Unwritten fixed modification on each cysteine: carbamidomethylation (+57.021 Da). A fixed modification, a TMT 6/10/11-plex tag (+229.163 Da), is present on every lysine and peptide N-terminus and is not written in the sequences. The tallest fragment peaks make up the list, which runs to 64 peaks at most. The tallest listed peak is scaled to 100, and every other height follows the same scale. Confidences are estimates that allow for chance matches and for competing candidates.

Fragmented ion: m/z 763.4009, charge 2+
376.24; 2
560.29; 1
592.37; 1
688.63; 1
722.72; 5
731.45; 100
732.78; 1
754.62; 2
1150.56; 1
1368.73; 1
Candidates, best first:
#1 SNEQM(ox)VSEK 90%
Calculated monoisotopic mass: 1524.7860 Da; Precursor mass error: +0.8 ppm; Intensity explained: 7%; Bond coverage: 3 of 8; Protein: Calpastatin (Cast, P51125); Neutral mass: 1524.787 Da; Order not shown by the fragments: S1-E3, Q4-V6, S7-E8
Assigned peaks: 376.24: y1 | 592.37: y3 | 560.29: b3 | 1150.56: b8 | 754.62: precursor-H2O²⁺

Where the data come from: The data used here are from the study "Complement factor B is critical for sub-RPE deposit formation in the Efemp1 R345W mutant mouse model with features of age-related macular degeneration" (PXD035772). The sample comes from Mus musculus. Proteolysis was carried out with trypsin. The peptide ions were fragmented by CID; the mass spectrometer was Orbitrap Fusion Lumos. Expect fragment mass errors of up to 0.5 m/z.